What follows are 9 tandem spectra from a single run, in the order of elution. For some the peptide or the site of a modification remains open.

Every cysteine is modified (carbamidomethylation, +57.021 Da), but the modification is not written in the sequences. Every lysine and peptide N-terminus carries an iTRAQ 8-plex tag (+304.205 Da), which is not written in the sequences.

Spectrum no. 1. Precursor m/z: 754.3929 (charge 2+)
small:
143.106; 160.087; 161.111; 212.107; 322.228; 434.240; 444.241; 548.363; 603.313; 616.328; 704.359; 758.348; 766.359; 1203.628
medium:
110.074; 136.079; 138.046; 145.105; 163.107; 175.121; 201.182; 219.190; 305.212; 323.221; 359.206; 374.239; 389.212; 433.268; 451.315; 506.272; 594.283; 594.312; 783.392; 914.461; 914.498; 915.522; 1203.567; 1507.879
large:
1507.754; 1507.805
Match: SSDPITVDVDR
ID confidence: fairly high
Cleavages seen: 5 of 10 | Measured neutral mass: 1506.771 Da | Stretches of unproven order: S1-D3, P4-I5, V7-D8, V9-D10
Peak annotations: y1 = 175.121, y3 = 389.212, y5 = 603.313, y6 = 704.359, y8 = 914.498, b3 = 594.312, p = 1507.805, cleaved tag = 305.212

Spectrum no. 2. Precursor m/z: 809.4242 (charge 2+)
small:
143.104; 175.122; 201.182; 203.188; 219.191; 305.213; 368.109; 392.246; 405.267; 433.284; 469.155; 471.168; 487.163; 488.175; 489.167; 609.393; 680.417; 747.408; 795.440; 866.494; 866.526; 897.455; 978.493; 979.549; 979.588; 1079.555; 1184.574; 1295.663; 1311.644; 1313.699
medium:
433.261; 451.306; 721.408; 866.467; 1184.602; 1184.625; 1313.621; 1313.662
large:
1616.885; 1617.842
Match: SFTAADYIAAQR
ID confidence: fairly high
Cleavages seen: 5 of 11 | Measured neutral mass: 1616.834 Da | Stretches of unproven order: A4-D6, Y7-Q11
Peak annotations: y1 = 175.122, y6 = 721.408, y9 = 978.493, y10 = 1079.555, b1 = 392.246, b6 = 897.455, cleaved tag = 305.213

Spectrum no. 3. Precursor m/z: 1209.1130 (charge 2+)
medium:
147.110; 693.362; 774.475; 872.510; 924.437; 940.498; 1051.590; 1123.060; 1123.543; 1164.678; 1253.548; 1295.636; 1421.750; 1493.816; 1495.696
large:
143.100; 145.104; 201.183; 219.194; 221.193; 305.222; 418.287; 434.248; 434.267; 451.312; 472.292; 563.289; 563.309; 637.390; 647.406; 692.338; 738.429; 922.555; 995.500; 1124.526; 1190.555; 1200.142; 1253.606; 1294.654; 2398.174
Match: EEPYTAEEIEAITGEK
ID confidence: high
Cleavages seen: 11 of 15 | Measured neutral mass: 2416.211 Da | Stretches of unproven order: P3-T5, A11-I12, G14-E15
Peak annotations: y1 = 451.312, y3 = 637.390, y4 = 738.429, y6 = 922.555, y7 = 1051.590, y8 = 1164.678, y11 = 1493.816, b1 = 434.248, b2 = 563.289, b6 = 995.500, b7 = 1124.526, b8 = 1253.606, b10 = 1495.696, p-H2O 2+ = 1200.142

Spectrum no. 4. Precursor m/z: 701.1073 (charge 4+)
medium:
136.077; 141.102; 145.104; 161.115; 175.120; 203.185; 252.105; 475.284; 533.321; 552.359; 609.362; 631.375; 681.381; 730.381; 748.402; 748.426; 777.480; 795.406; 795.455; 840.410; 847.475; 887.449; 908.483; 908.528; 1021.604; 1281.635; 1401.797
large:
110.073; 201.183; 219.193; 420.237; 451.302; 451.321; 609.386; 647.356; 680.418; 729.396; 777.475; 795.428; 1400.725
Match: DLNTVFDGDFHNPTFPAGTK
ID confidence: high
Cleavages seen: 12 of 19 | Measured neutral mass: 2800.400 Da | Stretches of unproven order: F6-D9, F10-N12, P13-F15
Peak annotations: y1 = 451.321, y2 = 552.359, y3 = 609.386, y4 = 680.418, y5 = 777.475, b1 = 420.237, b2 = 533.321, b3 = 647.356, b4 = 748.426, b5 = 847.475, b9 = 1281.635, b12 2+ = 840.410, immonium H = 110.073

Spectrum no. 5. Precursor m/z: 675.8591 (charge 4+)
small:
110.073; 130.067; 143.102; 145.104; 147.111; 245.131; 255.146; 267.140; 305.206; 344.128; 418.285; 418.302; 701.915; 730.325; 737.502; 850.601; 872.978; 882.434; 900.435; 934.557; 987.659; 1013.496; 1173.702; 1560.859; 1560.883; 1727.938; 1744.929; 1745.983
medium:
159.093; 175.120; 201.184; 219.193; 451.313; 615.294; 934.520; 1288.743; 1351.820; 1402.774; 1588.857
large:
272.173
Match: KLHGEDNWVGLLDPMDPR
ID confidence: high
Cleavages seen: 13 of 17 | Measured neutral mass: 2699.407 Da | Stretches of unproven order: G4-E5, P14-D16
Peak annotations: y1 = 175.120, y2 = 272.173, y5 = 615.294, y6 = 730.325, y9 = 1013.496, b1 = 737.502, b2 = 850.601, b3 = 987.659, b5 = 1173.702, b6 = 1288.743, b7 = 1402.774, b8 = 1588.857, b10 = 1744.929, b10 2+ = 872.978, y2-NH3 = 255.146, b10-NH3 = 1727.938, a8 = 1560.859, internal DPM = 344.128, immonium H = 110.073, immonium W = 159.093

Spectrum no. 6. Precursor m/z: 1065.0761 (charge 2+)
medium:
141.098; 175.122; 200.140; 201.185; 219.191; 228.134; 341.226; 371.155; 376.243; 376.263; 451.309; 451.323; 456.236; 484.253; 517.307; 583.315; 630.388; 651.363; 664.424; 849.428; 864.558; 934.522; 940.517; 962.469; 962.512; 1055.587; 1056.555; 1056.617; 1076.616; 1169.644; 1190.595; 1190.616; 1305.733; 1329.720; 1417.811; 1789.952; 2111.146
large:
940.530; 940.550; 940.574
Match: AFQGWGTDEGLIVK
ID confidence: low
Next best: VGEMRGHSALLSALVER [very low]
More than one peptide fits the precursor and some of the fragments.
Measured neutral mass: 2128.138 Da
Peak annotations (first sequence): y1 = 451.323, b1 = 376.243

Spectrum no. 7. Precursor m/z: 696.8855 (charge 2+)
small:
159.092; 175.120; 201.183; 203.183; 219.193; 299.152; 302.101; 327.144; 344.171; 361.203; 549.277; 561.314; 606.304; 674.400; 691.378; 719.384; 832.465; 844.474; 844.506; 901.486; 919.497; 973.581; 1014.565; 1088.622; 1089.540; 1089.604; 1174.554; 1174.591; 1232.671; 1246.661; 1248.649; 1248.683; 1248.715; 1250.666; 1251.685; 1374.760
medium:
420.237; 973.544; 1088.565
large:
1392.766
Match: DEGIISLWR
ID confidence: high
Cleavages seen: 8 of 8 | Measured neutral mass: 1391.756 Da | Stretches of unproven order: none
Peak annotations: y1 = 175.120, y2 = 361.203, y4 = 561.314, y5 = 674.400, y7 = 844.506, y8 = 973.544, b1 = 420.237, b2 = 549.277, b3 = 606.304, b4 = 719.384, b5 = 832.465, b6 = 919.497, y2-NH3 = 344.171, b6-H2O = 901.486, b7-H2O = 1014.565, immonium W = 159.092

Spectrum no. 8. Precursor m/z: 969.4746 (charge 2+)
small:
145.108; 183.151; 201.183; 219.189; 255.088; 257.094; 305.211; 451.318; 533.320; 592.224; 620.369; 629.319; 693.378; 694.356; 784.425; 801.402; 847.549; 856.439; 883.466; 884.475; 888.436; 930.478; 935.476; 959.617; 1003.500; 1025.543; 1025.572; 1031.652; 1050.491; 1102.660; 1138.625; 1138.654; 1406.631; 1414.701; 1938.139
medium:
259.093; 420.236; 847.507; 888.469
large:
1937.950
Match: DLSWEDAWNITQR
ID confidence: fairly high
Cleavages seen: 4 of 12 | Measured neutral mass: 1936.935 Da | Stretches of unproven order: S3-E5, A7-R13
Peak annotations: y7 = 888.469, y8 = 1003.500, b1 = 420.236, b2 = 533.320, b5 = 935.476, b6 = 1050.491, p = 1937.950, cleaved tag = 305.211

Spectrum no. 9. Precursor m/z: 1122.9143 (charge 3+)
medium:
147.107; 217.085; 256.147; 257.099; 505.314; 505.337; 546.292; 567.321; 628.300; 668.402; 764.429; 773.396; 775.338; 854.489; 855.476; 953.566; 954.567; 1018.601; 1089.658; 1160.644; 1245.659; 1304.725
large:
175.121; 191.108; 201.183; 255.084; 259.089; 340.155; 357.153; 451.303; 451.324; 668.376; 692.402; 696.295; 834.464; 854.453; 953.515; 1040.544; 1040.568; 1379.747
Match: TVYWVSPQNPGSDVAAETAAALAAASIVFR
ID confidence: fairly high
Cleavages seen: 6 of 29 | Measured neutral mass: 3365.721 Da | Stretches of unproven order: T1-V2, V5-N9, P10-A19, A20-F29
Peak annotations: y1 = 175.121, y11 = 1089.658, b2 = 505.337, b3 = 668.402, b4 = 854.489, b9 = 1379.747

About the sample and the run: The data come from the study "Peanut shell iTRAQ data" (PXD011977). The sample was obtained from Arachis hypogaea. Digestion of the proteins employed trypsin. Instrument used: TripleTOF 5600.